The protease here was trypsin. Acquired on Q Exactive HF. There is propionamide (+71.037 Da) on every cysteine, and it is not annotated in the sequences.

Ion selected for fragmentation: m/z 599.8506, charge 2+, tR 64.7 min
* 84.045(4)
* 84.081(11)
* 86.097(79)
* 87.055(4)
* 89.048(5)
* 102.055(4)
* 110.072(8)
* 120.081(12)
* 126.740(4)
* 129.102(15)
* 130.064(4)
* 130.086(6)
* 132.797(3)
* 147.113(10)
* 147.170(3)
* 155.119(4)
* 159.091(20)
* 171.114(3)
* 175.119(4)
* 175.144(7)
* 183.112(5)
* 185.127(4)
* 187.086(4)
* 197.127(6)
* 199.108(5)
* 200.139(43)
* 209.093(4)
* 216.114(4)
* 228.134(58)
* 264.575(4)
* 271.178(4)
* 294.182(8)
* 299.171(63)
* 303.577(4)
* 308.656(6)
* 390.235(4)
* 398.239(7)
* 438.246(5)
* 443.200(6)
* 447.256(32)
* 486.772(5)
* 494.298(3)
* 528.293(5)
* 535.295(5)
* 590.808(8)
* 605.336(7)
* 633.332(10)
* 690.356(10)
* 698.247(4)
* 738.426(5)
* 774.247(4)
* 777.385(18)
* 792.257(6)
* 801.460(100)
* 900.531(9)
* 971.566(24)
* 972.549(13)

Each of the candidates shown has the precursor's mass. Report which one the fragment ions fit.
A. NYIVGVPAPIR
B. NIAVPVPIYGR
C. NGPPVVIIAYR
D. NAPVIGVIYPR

Final answer: B, NIAVPVPIYGR. Matched b and y ions per candidate: 1 for A, 8 for B, 1 for C and 1 for D.

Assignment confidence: 0.99
Explained peaks:
y7: 801.46
Imm-L/I: 86.10
b3: 299.17
b2: 228.13
a2: 200.14
y9: 971.57
y8: 900.53
internal PVP: 294.18
y5: 605.34
b4: 398.24
internal VP: 197.13
y1: 175.12
a3: 271.18
a1: 87.06
internal IA: 185.13
internal AV: 171.11